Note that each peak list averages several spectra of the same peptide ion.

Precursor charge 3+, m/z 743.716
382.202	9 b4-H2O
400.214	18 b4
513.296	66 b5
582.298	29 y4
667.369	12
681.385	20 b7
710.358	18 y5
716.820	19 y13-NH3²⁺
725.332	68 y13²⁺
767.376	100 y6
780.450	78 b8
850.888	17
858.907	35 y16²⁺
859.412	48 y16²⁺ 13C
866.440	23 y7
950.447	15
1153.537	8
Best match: SAIQLPAVPAEDGNVGQMLYR
Confidence in the match: 90%
Could also be: none found
Formula: C97H157N27O31S
Calculated monoisotopic mass: 2228.1260 Da
Matched intensity: 91%
Backbone bonds with an ion: 8 of 20
Order taken from the database: S1-Q4, P6-A7, P9-N14, M18-R21

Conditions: Species sampled: Zea mays. Fragmentation mode: CID.